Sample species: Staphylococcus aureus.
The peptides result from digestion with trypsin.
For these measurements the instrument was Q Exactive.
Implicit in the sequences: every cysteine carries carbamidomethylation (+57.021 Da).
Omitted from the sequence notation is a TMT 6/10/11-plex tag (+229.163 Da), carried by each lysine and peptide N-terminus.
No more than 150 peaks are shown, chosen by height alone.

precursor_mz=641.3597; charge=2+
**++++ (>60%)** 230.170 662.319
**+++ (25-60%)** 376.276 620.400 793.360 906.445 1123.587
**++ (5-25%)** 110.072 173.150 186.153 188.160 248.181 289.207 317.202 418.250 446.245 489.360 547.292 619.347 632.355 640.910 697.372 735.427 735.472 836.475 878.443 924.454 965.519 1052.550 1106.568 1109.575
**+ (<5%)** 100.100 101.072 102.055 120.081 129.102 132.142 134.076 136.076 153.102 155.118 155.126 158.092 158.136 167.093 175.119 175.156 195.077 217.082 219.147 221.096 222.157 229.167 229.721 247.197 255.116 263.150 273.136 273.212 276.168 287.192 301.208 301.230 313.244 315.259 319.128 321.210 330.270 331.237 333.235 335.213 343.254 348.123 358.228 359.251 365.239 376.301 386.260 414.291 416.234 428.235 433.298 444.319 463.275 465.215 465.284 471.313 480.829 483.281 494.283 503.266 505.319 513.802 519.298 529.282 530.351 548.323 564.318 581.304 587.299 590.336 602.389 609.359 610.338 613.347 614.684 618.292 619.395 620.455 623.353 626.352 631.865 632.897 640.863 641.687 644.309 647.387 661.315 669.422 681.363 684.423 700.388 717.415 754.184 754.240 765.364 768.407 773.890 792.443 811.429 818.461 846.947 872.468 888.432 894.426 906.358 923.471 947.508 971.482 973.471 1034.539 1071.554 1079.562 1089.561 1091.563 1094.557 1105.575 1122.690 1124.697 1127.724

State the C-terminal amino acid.
It is lysine (K).

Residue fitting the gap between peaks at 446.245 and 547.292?
Delta = 101.047; match: threonine (T) (residue mass 101.048).

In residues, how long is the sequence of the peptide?
7 residues in total.

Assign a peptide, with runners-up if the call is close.
1) SETDMLK (prob. 99%)

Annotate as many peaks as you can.
230.170 = tag ion; 662.319 = b4; 620.400 = y3; 376.276 = y1; 793.360 = b5; 906.445 = b6; 446.245 = b2; 489.360 = y2; 632.355 = prec-H2O²⁺; 836.475 = y5; 317.202 = b1; 735.427 = y4; 418.250 = a2; 965.519 = y6; 547.292 = b3; 289.207 = a1; 878.443 = a6; 519.298 = a3; 644.309 = b4-H2O; 765.364 = a5; 947.508 = y6-H2O; 428.235 = b2-H2O; 717.415 = y4-H2O; 359.251 = y1-NH3; 888.432 = b6-H2O; 529.282 = b3-H2O; 102.055 = Imm-E; 348.123 = internal TDM; 818.461 = y5-H2O; 602.389 = y3-H2O; 217.082 = internal TD

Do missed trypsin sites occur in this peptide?
None present.

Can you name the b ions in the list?
b1, b2, b3, b4, b5 and b6.